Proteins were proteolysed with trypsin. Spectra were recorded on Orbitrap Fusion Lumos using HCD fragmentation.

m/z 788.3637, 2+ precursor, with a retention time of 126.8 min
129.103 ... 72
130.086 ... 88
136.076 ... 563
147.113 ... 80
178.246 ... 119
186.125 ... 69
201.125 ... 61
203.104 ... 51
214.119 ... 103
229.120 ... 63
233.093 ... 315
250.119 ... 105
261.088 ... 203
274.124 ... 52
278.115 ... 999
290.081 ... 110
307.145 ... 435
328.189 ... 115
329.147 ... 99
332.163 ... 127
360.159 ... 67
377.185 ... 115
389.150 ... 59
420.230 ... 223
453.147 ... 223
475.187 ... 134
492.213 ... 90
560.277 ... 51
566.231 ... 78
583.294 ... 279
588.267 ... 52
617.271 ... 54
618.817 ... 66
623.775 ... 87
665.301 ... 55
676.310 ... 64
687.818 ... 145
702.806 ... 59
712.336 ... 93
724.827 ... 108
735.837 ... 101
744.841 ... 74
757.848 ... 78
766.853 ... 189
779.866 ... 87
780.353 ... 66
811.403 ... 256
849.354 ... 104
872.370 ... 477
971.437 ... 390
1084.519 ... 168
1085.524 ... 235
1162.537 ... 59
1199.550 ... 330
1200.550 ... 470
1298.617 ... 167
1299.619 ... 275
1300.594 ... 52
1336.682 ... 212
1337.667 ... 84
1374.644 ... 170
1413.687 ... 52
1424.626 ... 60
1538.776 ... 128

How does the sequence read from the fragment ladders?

The precursor ion at m/z 788.3637 carries charge 2+, so its neutral mass is 1574.713 Da.

In the y series, reading runs from the C-terminus and begins at water plus a proton (19.018):
y1 147.113: +128.095 = K
y2 307.145: +160.032 = C(+57.02)
y3 420.230: +113.085 = L/I
y4 583.294: +163.064 = Y
y5 712.336: +129.042 = E
y6 872.370: +160.034 = C(+57.02)
y7 971.437: +99.067 = V
y8 1084.519: +113.082 = L/I
y9 1199.550: +115.031 = D
y10 1298.617: +99.067 = V
What remains between the final y ion and the whole peptide (MH+)? 277.10 = maybe N + Y; order not shown

b-ion ladder, read starting at the N-terminus, from a single proton (1.007):
b2 278.115: +277.108 = maybe N + Y; order not shown
b3 377.185: +99.070 = V
b4 492.213: +115.028 = D

These singly charged ions give only part of the sequence: [gap 277.108]VDLVC[Carbamidomethyl]EYLC[Carbamidomethyl]K. Mass does not tell L from I, so L stands for either.

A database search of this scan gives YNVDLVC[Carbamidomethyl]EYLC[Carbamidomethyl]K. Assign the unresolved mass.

The gap of 277.108 is YN, calculated 277.106.
Its calculated mass is 1574.711 Da, and the precursor gives 1574.713.

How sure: 0.99
Peaks accounted for:
- y(1), 147.113
- y(2), 307.145
- y(3), 420.230
- y(4), 583.294
- y(5), 712.336
- y(6), 872.370
- y(7), 971.437
- y(8), 1084.519
- y(9), 1199.550
- y(10), 1298.617
- b(2), 278.115
- b(3), 377.185
- b(4), 492.213
- y(1)-18, 129.103
- y(1)-17, 130.086
- b(2)-17, 261.088
- b(3)-17, 360.159
- b(4)-17, 475.187
- b(5)-17, 588.267
- a(2), 250.119
- int. NV-28, 186.125
- int. DL-28, 201.125
- int. NV, 214.119
- int. DL, 229.120
- int. LC[Carbamidomethyl], 274.124
- int. C[Carbamidomethyl]E, 290.081
- int. VDL, 328.189
- int. NVD, 329.147
- int. VC[Carbamidomethyl]E, 389.150
- int. C[Carbamidomethyl]EY, 453.147
- int. C[Carbamidomethyl]EYL, 566.231
- Imm-Y, 136.076
- y(9) isotope, 1200.550